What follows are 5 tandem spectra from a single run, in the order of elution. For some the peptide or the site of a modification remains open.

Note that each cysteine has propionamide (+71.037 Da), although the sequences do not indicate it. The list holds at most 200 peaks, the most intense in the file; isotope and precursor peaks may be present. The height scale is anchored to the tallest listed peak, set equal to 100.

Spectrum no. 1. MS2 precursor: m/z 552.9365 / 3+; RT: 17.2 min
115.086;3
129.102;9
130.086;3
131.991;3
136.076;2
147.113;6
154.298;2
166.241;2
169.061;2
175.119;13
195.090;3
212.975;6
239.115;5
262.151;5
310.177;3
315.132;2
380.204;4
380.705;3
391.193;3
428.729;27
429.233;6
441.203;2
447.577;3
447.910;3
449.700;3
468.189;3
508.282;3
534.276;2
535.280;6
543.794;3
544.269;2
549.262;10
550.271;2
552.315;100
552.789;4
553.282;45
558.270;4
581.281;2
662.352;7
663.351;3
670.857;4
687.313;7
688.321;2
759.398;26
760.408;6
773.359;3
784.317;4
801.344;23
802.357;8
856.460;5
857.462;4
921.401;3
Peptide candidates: {"SRQGEENPPLSAESR": "confident"}
Explained intensity: 40%
Precursor neutral mass: 1655.788 Da
Specificity: one end was not made by the enzyme
Ions assigned:
y1 175.119
y2 262.151
y3 391.193
y5 549.262
y6 662.352
y7 759.398
y7^2+ 380.204
y8 856.460
y8^2+ 428.729
b5 558.270
b6 687.313
b7 801.344
b8^2+ 449.700
b7-NH3 784.317
int QGE 315.132
y7^2+ M+1 380.705
y8^2+ M+1 429.233
y6 M+1 663.351
b6 M+1 688.321
y7 M+1 760.408
y8 M+1 857.462

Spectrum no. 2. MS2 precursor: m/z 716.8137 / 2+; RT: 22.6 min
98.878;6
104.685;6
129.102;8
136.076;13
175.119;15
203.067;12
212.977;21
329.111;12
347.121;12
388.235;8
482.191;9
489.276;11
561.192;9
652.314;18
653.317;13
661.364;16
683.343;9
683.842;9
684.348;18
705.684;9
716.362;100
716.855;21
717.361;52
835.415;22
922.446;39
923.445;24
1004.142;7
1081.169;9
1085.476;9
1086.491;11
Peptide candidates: {"DSGSYSCTATNVR via the M+1 peak": "confident"}
Explained intensity: 35%
Precursor neutral mass: 1431.613 Da (M+1 peak)
Ions assigned:
y1 175.119
y3 388.235
y4 489.276
y6 661.364
y7 835.415
y8 922.446
b2 203.067
b4 347.121
b4-H2O 329.111
imm(Y) 136.076
y8 M+1 923.445

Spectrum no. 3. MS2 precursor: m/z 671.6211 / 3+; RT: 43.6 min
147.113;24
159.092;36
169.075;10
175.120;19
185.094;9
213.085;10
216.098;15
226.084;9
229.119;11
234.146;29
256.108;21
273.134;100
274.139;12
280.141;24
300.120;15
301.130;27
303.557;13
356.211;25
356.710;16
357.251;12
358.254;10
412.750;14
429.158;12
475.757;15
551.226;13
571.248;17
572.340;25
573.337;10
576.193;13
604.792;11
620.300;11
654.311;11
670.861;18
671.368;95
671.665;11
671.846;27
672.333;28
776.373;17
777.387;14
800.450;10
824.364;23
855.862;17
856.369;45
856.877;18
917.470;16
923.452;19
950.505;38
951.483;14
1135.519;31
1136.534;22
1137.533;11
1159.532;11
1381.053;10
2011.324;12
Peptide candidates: {"NWPSDEM(+15.99)PDFPKSDDSK via the M+2 peak": "probable"}
Explained intensity: 39%
Precursor neutral mass: 2011.841 Da (M+2 peak)
Ions assigned:
y1 147.113
y2 234.146
y5 551.226
y7 776.373
y8 923.452
y10 1135.519
y15^2+ 855.862
b2 301.130
a2 273.134
int PSD 300.120
int PDFPKS 672.333
imm(W) 159.092
a2 M+1 274.139
y15^2+ M+1 856.369
y15^2+ M+2 856.877

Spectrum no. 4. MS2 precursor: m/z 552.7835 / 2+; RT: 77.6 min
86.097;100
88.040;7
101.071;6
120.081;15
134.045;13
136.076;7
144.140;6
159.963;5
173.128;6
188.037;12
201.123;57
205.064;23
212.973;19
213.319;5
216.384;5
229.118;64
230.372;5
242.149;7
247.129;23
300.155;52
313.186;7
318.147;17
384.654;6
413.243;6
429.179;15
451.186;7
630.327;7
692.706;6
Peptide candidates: {"DLAIQLGM(+15.99)LD": "confident"}
Explained intensity: 76%
Precursor neutral mass: 1103.552 Da
Specificity: one end was not made by the enzyme
Ions assigned:
y1 134.045
y2 247.129
y4 451.186
b2 229.118
b3 300.155
b4 413.243
a1 88.040
a2 201.123
int GM(+15.99) 205.064
int IQ 242.149
int AIQ 313.186
int LGM(+15.99) 318.147
imm(L/I) 86.097
imm(Q) 101.071

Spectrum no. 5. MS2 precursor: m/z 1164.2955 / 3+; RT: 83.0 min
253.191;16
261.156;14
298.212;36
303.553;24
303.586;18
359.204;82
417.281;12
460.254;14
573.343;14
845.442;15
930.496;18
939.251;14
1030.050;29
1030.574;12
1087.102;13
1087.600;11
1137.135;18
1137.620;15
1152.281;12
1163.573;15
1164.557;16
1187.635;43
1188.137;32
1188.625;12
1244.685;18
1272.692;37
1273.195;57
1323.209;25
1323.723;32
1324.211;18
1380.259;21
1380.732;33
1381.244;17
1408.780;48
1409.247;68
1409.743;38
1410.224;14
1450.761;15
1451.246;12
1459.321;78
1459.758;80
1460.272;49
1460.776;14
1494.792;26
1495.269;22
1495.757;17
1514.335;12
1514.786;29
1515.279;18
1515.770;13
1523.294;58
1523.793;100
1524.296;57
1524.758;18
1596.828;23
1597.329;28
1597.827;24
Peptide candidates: {"IALFGATGNTGLTTLAQAVQAGYEVTVLVRDPSR via the M+1 peak": "likely", "IALFGATGN(+0.98)TGLTTLAQAVQAGYEVTVLVRDPSR": "unlikely"}
Precursor neutral mass: 3489.865 Da (M+1 peak)
Ions assigned under the best match:
y3 359.204
y17^2+ 930.496
y19^2+ 1030.050
y21^2+ 1137.135
y22^2+ 1187.635
y24^2+ 1272.692
y25^2+ 1323.209
y26^2+ 1380.259
y29^2+ 1494.792
y30^2+ 1523.294
y31^2+ 1596.828
b3 298.212
b6 573.343
b9 845.442
y28-NH3^2+ 1450.761
y30-NH3^2+ 1514.786
y22^2+ M+1 1188.137
y24^2+ M+1 1273.195
y30-NH3^2+ M+1 1515.279
y30-NH3^2+ M+2 1515.770
y30^2+ M+1 1523.793
y30^2+ M+2 1524.296
y31^2+ M+1 1597.329
y31^2+ M+2 1597.827

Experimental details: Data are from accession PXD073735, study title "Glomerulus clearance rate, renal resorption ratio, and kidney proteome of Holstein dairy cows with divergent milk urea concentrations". The sample comes from Bos taurus. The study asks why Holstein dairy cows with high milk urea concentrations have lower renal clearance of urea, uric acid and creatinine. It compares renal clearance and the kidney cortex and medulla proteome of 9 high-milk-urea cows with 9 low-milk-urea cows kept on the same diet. The sample: strain: German Holstein; material: kidney cortex and medulla; medium: total mixed ration, 15% crude protein. Proteolysis: trypsin. Acquired on Q Exactive HF.